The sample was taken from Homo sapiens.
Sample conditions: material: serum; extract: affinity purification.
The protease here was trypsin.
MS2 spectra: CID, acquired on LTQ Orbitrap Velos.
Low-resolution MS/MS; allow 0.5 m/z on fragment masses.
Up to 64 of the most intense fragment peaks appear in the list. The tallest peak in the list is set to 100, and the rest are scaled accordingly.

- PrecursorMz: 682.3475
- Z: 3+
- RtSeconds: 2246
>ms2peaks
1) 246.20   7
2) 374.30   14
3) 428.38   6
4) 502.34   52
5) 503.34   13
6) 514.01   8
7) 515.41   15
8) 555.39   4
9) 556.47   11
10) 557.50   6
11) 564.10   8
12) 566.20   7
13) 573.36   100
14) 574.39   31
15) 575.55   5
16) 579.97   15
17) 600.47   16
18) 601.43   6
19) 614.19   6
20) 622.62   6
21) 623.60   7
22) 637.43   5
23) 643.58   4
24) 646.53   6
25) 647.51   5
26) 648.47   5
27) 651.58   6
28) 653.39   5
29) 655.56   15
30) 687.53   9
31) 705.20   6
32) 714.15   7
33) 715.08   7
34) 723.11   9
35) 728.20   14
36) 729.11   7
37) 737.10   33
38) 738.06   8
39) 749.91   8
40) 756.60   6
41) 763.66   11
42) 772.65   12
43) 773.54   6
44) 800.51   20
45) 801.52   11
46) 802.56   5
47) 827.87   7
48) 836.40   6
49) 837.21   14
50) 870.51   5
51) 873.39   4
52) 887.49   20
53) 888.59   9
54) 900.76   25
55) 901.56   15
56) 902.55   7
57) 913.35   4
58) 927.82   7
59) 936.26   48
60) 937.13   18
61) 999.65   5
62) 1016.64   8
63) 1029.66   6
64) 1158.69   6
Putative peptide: TAKDALS[+27.9949]SVQESQVAQQAR
Conf.: 0.55
Lower-ranked matches: TAKDALSS[+27.9949]VQESQVAQQAR [0.30]
These differ only in where the modification sits.
Species: Homo sapiens; Neutral mass: 2044.021 Da
Annotation (top candidate):
246.20 → y2
374.30 → y3
502.34 → y4
503.34 → y4+i
515.41 → b10²⁺
555.39 → y5-H2O
573.36 → y5
574.39 → y5+i
579.97 → b11²⁺
600.47 → b6
601.43 → b6+i
622.62 → y11²⁺
623.60 → b12²⁺
687.53 → b13²⁺
728.20 → b14-H2O²⁺
737.10 → b14²⁺
763.66 → b15-H2O²⁺
772.65 → b15²⁺
800.51 → y7
801.52 → y7+i
836.40 → b16²⁺
870.51 → y8-NH3
887.49 → y8
888.59 → y8+i
900.76 → b17²⁺
936.26 → b18²⁺
1016.64 → y9
1029.66 → b10
1158.69 → b11